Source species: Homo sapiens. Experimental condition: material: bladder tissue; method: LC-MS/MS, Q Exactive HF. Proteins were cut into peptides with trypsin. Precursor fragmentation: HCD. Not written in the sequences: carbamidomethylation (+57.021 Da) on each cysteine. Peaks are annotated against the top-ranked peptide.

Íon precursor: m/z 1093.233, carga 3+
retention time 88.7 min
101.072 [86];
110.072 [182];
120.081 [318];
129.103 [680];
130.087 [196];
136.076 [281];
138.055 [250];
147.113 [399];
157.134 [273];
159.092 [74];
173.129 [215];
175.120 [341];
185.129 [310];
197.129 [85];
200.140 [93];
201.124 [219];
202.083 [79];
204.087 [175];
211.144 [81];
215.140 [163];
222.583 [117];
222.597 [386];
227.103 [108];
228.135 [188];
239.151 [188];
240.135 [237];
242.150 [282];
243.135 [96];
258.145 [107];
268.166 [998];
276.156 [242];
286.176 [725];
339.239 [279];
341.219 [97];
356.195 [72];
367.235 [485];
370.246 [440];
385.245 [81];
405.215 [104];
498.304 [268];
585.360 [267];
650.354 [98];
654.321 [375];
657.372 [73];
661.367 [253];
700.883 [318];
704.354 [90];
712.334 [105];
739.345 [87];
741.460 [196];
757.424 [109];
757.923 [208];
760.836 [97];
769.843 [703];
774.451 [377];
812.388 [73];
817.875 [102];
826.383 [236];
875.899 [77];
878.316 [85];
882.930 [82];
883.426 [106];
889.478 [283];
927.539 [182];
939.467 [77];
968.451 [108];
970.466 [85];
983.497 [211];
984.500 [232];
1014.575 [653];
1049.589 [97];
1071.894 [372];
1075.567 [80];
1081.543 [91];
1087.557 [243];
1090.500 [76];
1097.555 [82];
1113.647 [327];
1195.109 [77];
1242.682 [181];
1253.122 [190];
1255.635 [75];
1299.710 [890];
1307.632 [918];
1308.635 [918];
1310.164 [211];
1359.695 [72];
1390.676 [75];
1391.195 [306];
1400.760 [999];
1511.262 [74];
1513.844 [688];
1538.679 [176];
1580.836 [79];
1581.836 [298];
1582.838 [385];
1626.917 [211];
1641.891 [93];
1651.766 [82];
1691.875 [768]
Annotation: 147.113 y(1), 276.156 y(2), 585.360 y(5), 741.460 y(6), 927.539 y(7), 1014.575 y(8), 1113.647 y(9), 1242.682 y(10), 1299.710 y(11), 650.354 y(11)^2+, 1400.760 y(12), 700.883 y(12)^2+, 1513.844 y(13), 757.424 y(13)^2+, 1626.917 y(14), 1195.109 y(21)^2+, 1390.676 y(24)^2+, 1511.262 y(26)^2+, 370.246 b(3), 498.304 b(4), 661.367 b(5), 774.451 b(6), 889.478 b(7), 712.334 b(12)^2+, 1538.679 b(13), 769.843 b(13)^2+, 1651.766 b(14), 826.383 b(14)^2+, 882.930 b(15)^2+, 939.467 b(16)^2+, 129.103 y(1)-H2O, 130.087 y(1)-NH3, 258.145 y(2)-H2O, 239.151 b(2)-H2O, 240.135 b(2)-NH3, 760.836 b(13)-H2O^2+, 817.875 b(14)-NH3^2+, 1071.894 precursor-CH4SO^3+, 1087.557 precursor-NH3^3+, 197.129 int LT-H2O, 211.144 int PL, 215.140 int LT, 242.150 int QI, 385.245 int LLTG, 405.215 int IQY, 101.072 Imm-Q, 136.076 Imm-Y, 159.092 Imm-W, 883.426 b(15)^2+ iso1
Call: KQIQYLDSM(+15.99)NGEDLLLTGEVSWRPLVEK
Match confidence: very high
Calculated mass: 3276.6700 Da | Matched intensity: 50% | Protein match: Ubiquinol-cytochrome c reductase complex assembly factor 1 (UQCC1, Q9NVA1) | Position in protein: 254-281 | Observed mass: 3276.677 Da